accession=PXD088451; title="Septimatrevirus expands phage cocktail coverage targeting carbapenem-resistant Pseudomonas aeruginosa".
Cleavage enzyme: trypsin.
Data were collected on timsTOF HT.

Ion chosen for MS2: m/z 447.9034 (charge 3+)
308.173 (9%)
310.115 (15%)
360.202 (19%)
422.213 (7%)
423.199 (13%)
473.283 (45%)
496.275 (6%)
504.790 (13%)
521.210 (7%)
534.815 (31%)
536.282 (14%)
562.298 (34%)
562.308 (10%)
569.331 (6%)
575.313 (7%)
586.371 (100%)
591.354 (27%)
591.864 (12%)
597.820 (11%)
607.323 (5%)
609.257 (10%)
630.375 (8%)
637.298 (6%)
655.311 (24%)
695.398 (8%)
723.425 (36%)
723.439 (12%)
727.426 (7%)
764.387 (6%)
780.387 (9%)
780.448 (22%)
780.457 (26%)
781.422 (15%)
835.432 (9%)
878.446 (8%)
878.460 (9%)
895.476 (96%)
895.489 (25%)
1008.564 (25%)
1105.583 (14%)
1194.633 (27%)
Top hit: FADLN(+0.98)GHLIANR
Probability: 0.95
Could also be: none close
Theoretical neutral mass: 1340.6837 Da
Precursor error: +3.5 ppm
Matched intensity: 63%
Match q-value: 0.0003
Peak labels: {"int. GHL": 308.173, "int. N(+0.98)GH": 310.115, "y3": 360.202, "int. LN(+0.98)GH": 423.199, "y4": 473.283, "y9-NH3^2": 496.275, "y9^2": 504.790, "y10^2": 562.298, "y5-NH3": 569.331, "y5": 586.371, "y11^2": 597.820, "y6": 723.425, "y7": 780.448, "y8-NH3": 878.446, "y8": 895.476, "y9": 1008.564, "y10-H2O": 1105.583, "y11": 1194.633}